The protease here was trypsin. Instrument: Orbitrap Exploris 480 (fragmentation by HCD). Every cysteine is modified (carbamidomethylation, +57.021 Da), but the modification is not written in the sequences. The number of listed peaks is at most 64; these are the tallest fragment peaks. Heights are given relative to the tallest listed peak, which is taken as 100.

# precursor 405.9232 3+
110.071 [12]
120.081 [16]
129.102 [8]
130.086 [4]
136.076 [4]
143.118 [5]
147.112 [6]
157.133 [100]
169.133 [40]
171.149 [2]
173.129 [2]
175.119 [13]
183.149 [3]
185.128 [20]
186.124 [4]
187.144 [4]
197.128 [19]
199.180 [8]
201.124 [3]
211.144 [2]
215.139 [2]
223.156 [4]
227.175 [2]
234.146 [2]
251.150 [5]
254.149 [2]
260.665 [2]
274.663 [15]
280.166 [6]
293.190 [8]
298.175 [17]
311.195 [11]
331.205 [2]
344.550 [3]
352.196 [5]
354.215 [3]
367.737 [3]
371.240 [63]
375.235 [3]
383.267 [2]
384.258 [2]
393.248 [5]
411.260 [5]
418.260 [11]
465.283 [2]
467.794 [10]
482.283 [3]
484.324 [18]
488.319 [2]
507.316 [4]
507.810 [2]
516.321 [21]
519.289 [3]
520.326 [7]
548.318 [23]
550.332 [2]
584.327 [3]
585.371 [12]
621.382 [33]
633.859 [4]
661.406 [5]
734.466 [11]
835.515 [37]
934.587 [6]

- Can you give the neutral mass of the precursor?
  Multiplying (m/z − 1.00728) by 3 gives a neutral mass of 1214.748 Da.

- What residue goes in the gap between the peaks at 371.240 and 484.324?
  A residue mass of 113.084, that of leucine or isoleucine (L/I), matches the observed gap of 113.084.

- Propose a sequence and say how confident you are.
  AIPVTIHIPVR
Est. probability: 0.99

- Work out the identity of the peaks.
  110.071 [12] imm(H)
120.081 [16] none
129.102 [8] none
130.086 [4] none
136.076 [4] none
143.118 [5] none
147.112 [6] none
157.133 [100] a2
169.133 [40] internal-PV-CO
171.149 [2] none
173.129 [2] internal-VT-CO
175.119 [13] y1
183.149 [3] internal-IP-CO
185.128 [20] b2
186.124 [4] y3²⁺
187.144 [4] internal-TI-CO
197.128 [19] internal-PV
199.180 [8] none
201.124 [3] internal-VT
211.144 [2] internal-IP
215.139 [2] internal-TI
223.156 [4] internal-IH-CO
227.175 [2] none
234.146 [2] none
251.150 [5] internal-IH
254.149 [2] none
260.665 [2] none
274.663 [15] none
280.166 [6] internal-PVT-H2O
293.190 [8] none
298.175 [17] internal-PVT
311.195 [11] y5²⁺
331.205 [2] none
344.550 [3] y9³⁺
352.196 [5] internal-TIH
354.215 [3] y3-NH3
367.737 [3] y6²⁺
371.240 [63] y3
375.235 [3] none
383.267 [2] none
384.258 [2] none
393.248 [5] none
411.260 [5] internal-IPVT
418.260 [11] y7²⁺
465.283 [2] internal-TIHI
467.794 [10] y8²⁺
482.283 [3] none
484.324 [18] y4
488.319 [2] none
507.316 [4] y9-H2O²⁺
507.810 [2] y9-NH3²⁺
516.321 [21] y9²⁺
519.289 [3] none
520.326 [7] none
548.318 [23] internal-PVTIH
550.332 [2] none
584.327 [3] none
585.371 [12] none
621.382 [33] y5
633.859 [4] none
661.406 [5] internal-PVTIHI
734.466 [11] y6
835.515 [37] y7
934.587 [6] y8